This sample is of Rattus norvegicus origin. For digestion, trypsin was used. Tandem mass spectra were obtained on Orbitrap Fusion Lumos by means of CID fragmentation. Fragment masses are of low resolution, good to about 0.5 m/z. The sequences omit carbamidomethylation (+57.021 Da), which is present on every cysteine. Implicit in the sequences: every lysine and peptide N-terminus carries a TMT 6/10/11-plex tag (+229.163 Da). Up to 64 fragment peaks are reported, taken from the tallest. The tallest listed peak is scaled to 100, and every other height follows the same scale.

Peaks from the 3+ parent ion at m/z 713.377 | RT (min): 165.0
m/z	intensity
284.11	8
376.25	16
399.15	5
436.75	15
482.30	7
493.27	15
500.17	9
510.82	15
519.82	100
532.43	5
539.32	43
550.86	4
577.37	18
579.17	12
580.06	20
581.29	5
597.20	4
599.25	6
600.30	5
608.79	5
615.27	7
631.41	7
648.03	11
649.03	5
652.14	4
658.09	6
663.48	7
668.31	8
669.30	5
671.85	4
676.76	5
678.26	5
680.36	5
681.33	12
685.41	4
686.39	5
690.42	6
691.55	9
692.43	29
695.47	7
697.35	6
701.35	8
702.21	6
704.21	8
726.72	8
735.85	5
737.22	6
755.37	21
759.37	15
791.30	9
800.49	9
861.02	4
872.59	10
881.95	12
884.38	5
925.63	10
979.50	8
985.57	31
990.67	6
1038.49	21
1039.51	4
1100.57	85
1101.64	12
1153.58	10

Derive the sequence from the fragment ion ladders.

At charge 3+, a precursor m/z of 713.377 gives a neutral mass of 2137.109 Da.

y ions: C-terminus first, starting mass water plus a proton (19.018):
y1 376.25: +357.23 = K(+229.16)
y2 539.32: +163.07 = Y
y3 668.31: +128.99 = E
y4 755.37: +87.06 = S
y5 884.38: +129.01 = E
y7 1038.49: +154.11 = a gap (could be G + P, in either order)
y8 1153.58: +115.09 = D
Subtract the last y ion from the whole peptide (MH+): 984.54 = an unresolved gap

b series read N-terminus first; origin at a proton (1.007):
b(n) 631.41: +630.40 = an unresolved gap
b(n) 759.37: +127.96 = Q
b(n) 872.59: +113.22 = L/I
b(n) 985.57: +112.98 = L/I
b(n) 1100.57: +115.00 = D

What the steps support is [630.40]QLLD[154.11]ESEYK; they leave the rest open. I and L are not distinguished.

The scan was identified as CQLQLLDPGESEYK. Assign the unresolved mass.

Gap 630.40 -> [TMT6plex]-C[Carbamidomethyl]QL (630.336)
Gap 154.11 -> PG (154.074)
Total: 2137.113 Da calculated, 2137.109 Da from the precursor.

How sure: confident
Marked peaks: y1 = 376.25, y2 = 539.32, y3 = 668.31, y4 = 755.37, y5 = 884.38, y7 = 1038.49, y7 2+ = 519.82, y8 = 1153.58, y8 2+ = 577.37, y10 2+ = 690.42, b3 = 631.41, b4 = 759.37, b5 = 872.59, b5 2+ = 436.75, b6 = 985.57, b6 2+ = 493.27, b7 = 1100.57, b7 2+ = 550.86, b10 2+ = 692.43, b11 2+ = 735.85, b12 2+ = 800.49, b13 2+ = 881.95, y7-H2O 2+ = 510.82, y10-H2O 2+ = 681.33, b2-H2O = 500.17, b12-H2O 2+ = 791.30, y3 M+1 = 669.30, y7 M+1 = 1039.51, b7 M+1 = 1101.64